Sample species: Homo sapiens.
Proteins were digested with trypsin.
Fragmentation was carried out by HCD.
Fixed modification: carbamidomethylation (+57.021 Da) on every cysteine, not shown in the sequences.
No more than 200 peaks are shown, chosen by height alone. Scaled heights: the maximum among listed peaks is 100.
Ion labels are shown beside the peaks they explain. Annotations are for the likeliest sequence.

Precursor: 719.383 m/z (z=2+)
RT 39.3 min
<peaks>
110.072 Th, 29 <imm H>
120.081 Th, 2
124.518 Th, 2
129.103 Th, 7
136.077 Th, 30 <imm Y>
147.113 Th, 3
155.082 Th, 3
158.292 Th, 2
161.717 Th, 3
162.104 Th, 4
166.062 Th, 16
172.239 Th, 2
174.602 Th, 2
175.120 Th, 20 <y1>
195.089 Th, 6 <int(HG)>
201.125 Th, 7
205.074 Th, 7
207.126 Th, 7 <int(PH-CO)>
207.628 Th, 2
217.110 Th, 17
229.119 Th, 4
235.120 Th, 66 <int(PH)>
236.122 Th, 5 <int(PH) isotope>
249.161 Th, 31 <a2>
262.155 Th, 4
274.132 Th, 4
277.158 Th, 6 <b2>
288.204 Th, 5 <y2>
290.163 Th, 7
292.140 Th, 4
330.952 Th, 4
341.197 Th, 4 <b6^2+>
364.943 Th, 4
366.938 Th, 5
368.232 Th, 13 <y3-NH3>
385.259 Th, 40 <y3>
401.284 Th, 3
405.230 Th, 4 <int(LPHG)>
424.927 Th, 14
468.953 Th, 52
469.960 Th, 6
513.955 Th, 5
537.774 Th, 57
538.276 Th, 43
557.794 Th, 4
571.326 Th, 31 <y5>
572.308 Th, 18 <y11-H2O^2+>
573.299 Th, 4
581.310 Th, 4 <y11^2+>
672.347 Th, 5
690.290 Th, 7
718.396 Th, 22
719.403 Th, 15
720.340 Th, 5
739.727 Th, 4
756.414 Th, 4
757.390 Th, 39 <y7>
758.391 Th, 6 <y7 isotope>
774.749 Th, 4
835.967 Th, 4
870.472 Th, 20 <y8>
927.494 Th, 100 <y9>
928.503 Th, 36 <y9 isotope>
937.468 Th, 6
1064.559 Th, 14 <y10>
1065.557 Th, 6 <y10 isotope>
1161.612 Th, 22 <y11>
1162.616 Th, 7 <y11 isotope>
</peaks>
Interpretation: YLPHGLGEGQ[Deamidated]PLR
Reliability: 99%
Lower-ranked matches: none in contention
Formula: C65H100N18O19
Calculated mass: 1436.7412 Da
Intensity explained: 60%
From protein: Metallo-beta-lactamase domain-containing protein 1 (MBLAC1, A4D2B0)
Protein positions: 144-156
Protein's organism: Homo sapiens
Observed mass: 1436.751 Da
Residues the ladder does not order: Y1-L2, G7-E8, G9-Q10